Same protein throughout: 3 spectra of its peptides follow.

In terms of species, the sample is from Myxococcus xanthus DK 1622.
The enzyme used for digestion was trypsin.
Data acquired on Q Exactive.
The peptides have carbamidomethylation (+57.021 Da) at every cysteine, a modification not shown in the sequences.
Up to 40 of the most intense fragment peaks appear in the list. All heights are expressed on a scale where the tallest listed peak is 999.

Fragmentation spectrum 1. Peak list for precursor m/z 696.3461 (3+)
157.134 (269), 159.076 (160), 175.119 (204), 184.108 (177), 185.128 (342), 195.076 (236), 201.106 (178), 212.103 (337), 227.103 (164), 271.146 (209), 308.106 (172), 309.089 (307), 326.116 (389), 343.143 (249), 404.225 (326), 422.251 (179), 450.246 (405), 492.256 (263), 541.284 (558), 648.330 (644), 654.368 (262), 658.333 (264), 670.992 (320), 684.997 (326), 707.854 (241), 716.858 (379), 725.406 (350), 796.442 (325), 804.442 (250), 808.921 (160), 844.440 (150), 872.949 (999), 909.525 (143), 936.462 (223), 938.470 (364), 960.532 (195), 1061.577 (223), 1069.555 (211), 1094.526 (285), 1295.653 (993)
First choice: NPMGAAIHPECLAAIHSAAR
Certainty: 0.99
Close rivals: none in contention
Interpreted peaks: 175.119 [y1+ +R] | 404.225 [y4+ +SAA] | 541.284 [y5+ +H] | 271.146 [y5++] | 654.368 [y6+ +I] | 725.406 [y7+ +A] | 796.442 [y8+ +A] | 909.525 [y9+ +L] | 1069.555 [y10+ +C] | 1295.653 [y12+ +PE] | 648.330 [y12++] | 716.858 [y13++ +H] | 808.921 [y15++ +AI] | 844.440 [y16++ +A] | 872.949 [y17++ +G] | 938.470 [y18++ +M] | 658.333 [y19+++ +P] | 212.103 [b2+ +NP] | 343.143 [b3+ +M] | 707.854 [y13-H2O++] | 195.076 [b2-NH3+] | 326.116 [b3-NH3+] | 184.108 [a2+] | 157.134 [int(AI-CO)] | 159.076 [int(SA)] | 185.128 [int(AI)] | 227.103 [int(PE)]

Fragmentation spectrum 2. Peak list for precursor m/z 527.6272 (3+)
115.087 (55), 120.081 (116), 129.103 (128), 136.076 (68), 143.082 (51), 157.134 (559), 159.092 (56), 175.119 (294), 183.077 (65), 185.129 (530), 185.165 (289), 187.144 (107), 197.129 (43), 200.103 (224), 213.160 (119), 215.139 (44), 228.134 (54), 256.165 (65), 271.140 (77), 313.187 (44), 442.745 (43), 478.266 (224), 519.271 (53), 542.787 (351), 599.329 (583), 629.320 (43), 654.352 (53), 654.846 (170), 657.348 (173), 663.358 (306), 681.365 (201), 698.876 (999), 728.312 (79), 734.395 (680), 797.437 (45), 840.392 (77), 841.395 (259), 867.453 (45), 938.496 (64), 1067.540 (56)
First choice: LAAQLEAARPWAQR
Certainty: 0.99
Close rivals: none in contention
Interpreted peaks: 175.119 [y1+ +R] | 657.348 [y5+] | 442.745 [y7++ +AR] | 478.266 [y8++ +A] | 542.787 [y9++ +E] | 599.329 [y10++ +L] | 663.358 [y11++ +Q] | 698.876 [y12++ +A] | 734.395 [y13++ +A] | 185.129 [b2+ +LA] | 256.165 [b3+ +A] | 867.453 [y7-NH3+] | 938.496 [y8-NH3+] | 1067.540 [y9-NH3+] | 654.352 [y11-H2O++] | 654.846 [y11-NH3++] | 157.134 [a2+] | 115.087 [int(AA-CO)] | 143.082 [int(AA)] | 200.103 [int(AQ)] | 271.140 [int(AAQ)] | 313.187 [int(AQL)] | 159.092 [W immonium]

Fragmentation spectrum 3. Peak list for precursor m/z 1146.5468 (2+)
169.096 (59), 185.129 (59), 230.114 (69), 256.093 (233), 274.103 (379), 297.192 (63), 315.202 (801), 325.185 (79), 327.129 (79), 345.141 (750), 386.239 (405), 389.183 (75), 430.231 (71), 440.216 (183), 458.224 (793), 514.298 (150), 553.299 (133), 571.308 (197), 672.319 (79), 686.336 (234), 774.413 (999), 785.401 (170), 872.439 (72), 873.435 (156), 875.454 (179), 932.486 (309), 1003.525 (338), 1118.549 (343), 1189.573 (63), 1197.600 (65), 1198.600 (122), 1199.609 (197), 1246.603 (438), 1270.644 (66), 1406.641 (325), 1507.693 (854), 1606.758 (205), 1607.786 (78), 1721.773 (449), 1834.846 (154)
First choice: DSAALLDVTCGADAGTPYQAPAK
Certainty: 0.99
Close rivals: none in contention
Interpreted peaks: 315.202 [y3+ +PAK] | 386.239 [y4+ +A] | 514.298 [y5+ +Q] | 774.413 [y7+ +PY] | 875.454 [y8+ +T] | 932.486 [y9+ +G] | 1003.525 [y10+ +A] | 1118.549 [y11+ +D] | 1189.573 [y12+ +A] | 1246.603 [y13+ +G] | 1406.641 [y14+ +C] | 1507.693 [y15+ +T] | 1606.758 [y16+ +V] | 1721.773 [y17+ +D] | 1834.846 [y18+ +L] | 274.103 [b3+ +DSA] | 345.141 [b4+ +A] | 458.224 [b5+ +L] | 571.308 [b6+ +L] | 686.336 [b7+ +D] | 785.401 [b8+ +V] | 297.192 [y3-H2O+] | 256.093 [b3-H2O+] | 327.129 [b4-H2O+] | 440.216 [b5-H2O+] | 553.299 [b6-H2O+] | 430.231 [a5+] | 169.096 [int(AP)] | 185.129 [int(AL)] | 230.114 [int(SAA)] | 389.183 [int(PYQ)]

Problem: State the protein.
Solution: 6-aminohexanoate-cyclic-dimer hydrolase (nylA, Q1CYM7).

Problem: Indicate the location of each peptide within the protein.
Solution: DSAALLDVTCGADAGTPYQAPAK (218-240), NPMGAAIHPECLAAIHSAAR (263-282), LAAQLEAARPWAQR (456-469).

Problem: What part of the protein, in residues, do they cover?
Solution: Sequence coverage is 12% (57 of 475 residues).